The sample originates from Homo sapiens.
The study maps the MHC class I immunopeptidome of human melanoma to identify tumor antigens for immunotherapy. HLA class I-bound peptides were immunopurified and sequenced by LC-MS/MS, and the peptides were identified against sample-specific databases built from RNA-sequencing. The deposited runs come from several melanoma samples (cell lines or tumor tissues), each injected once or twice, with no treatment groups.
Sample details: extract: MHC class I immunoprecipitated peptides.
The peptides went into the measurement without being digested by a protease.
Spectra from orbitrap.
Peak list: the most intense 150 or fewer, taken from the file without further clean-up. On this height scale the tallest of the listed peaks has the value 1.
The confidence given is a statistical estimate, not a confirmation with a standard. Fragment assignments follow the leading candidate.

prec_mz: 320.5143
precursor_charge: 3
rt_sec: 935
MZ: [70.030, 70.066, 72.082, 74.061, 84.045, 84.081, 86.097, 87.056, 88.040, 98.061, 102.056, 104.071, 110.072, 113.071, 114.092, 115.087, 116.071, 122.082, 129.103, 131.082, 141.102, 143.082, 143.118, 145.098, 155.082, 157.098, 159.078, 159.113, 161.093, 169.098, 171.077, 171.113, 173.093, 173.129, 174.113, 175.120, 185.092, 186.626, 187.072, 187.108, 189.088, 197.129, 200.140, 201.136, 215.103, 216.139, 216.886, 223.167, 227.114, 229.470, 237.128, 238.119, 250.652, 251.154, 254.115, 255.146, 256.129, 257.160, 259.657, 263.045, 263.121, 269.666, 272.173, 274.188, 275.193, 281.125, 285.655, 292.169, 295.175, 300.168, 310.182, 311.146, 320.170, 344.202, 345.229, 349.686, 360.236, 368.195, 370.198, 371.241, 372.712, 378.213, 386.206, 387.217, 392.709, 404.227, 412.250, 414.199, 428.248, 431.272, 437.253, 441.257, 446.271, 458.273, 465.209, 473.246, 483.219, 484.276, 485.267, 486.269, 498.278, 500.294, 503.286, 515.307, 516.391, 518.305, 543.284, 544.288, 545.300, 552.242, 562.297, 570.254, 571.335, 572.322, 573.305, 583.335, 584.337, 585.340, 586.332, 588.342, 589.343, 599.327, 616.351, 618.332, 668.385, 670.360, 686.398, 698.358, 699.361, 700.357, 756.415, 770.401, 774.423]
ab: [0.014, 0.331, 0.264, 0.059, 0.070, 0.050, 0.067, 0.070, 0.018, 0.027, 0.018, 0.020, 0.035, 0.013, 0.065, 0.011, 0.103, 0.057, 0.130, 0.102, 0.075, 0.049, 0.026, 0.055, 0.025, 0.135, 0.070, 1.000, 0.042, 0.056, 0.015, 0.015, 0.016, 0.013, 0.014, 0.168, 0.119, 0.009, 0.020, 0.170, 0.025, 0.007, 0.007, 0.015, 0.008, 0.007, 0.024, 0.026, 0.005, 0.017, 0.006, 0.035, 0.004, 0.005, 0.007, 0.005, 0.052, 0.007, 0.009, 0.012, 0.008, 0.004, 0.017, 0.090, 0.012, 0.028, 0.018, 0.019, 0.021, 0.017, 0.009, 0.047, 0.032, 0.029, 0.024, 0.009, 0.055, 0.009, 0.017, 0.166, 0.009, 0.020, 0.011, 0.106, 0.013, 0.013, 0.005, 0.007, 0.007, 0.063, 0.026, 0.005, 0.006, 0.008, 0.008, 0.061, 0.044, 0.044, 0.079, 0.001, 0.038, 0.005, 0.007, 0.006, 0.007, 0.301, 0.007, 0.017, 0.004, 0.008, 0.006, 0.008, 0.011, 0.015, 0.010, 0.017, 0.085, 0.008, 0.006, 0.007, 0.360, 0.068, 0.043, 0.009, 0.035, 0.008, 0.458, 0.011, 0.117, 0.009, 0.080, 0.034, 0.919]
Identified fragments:
| m/z | ion |
|---|---|
| 175.120 | y1 +R |
| 360.236 | y3 +GK |
| 431.272 | y4 +A |
| 216.139 | y4²⁺ |
| 518.305 | y5 +S |
| 259.657 | y5²⁺ |
| 589.343 | y6 +A |
| 295.175 | y6²⁺ |
| 686.398 | y7 +P |
| 229.470 | y7³⁺ |
| 387.217 | y8²⁺ +S |
| 187.108 | b2 +SV |
| 500.294 | y5-H2O |
| 250.652 | y5-H2O²⁺ |
| 571.335 | y6-H2O |
| 572.322 | y6-NH3 |
| 668.385 | y7-H2O |
| 378.213 | y8-H2O²⁺ |
| 169.098 | b2-H2O |
| 256.129 | b3-H2O |
| 159.113 | a2 |
| 131.082 | AS-CO internal |
| 157.098 | SP-CO internal |
| 159.078 | AS internal |
| 185.092 | SP internal |
| 257.160 | AGK internal |
| 70.066 | P immonium |
| 72.082 | V immonium |
| 84.081 | K-NH3 immonium |
Hits:
1. SVSPASAGKR [very high]
Modifications: none; Error: +1.5 ppm; Explained intensity: 51%; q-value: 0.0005; Measured neutral mass: 958.521 Da; Order not fixed by the main ion series: S1-V2, G8-K9